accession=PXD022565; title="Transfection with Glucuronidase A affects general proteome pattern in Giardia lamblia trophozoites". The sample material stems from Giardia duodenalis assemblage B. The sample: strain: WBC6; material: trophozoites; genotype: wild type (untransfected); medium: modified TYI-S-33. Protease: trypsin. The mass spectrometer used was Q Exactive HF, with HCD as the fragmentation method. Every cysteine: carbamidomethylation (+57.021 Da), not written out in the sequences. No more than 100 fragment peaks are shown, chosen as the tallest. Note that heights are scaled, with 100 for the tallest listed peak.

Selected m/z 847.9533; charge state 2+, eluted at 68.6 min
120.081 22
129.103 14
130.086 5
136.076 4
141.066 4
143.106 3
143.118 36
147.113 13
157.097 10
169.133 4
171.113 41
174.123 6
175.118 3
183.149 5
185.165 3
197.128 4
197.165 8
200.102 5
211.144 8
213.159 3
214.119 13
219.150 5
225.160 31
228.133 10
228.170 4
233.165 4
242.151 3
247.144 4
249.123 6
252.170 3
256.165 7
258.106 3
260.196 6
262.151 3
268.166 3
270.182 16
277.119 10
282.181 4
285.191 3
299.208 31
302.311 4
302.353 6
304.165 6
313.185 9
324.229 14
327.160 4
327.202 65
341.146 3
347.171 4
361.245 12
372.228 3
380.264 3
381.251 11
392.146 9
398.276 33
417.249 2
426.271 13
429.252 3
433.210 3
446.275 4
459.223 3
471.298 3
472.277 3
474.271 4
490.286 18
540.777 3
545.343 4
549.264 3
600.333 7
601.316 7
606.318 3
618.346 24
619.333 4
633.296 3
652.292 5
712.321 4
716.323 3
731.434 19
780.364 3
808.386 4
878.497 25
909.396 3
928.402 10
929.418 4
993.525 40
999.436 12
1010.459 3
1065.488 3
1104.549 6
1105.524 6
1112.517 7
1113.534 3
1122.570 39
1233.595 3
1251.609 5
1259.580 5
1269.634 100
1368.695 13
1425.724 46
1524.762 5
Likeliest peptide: GLVGVFEDFLQETLK (99%)
Elemental formula: C79H123N17O24 | Calculated mass: 1693.8927 Da | Precursor mass error: -0.4 ppm | Observed mass: 1693.892 Da | Order not shown by the fragments: G1-L2
Peak labels: 120.08 [imm. F] | 129.10 [y1-H2O] | 130.09 [y1-NH3] | 143.12 [a2] | 147.11 [y1] | 157.10 [internal-VG] | 171.11 [b2] | 185.17 [internal-LV-CO] | 213.16 [internal-LV] | 219.15 [internal-VF-CO] | 242.15 [internal-LQ] | 247.14 [internal-VF] | 249.12 [internal-FE-CO] | 252.17 [b3-H2O] | 256.17 [internal-VGV] | 258.11 [internal-QE] | 260.20 [y2] | 270.18 [b3] | 277.12 [internal-FE] | 299.21 [a4] | 304.17 [internal-GVF] | 327.20 [b4] | 361.25 [y3] | 392.15 [internal-FED] | 398.28 [a5] | 426.27 [b5] | 433.21 [internal-GVFE] | 472.28 [y4-H2O] | 490.29 [y4] | 600.33 [y5-H2O] | 601.32 [y5-NH3] | 618.35 [y5] | 731.43 [y6] | 878.50 [y7] | 993.53 [y8] | 1104.55 [y9-H2O] | 1122.57 [y9] | 1269.63 [y10] | 1368.70 [y11] | 1425.72 [y12]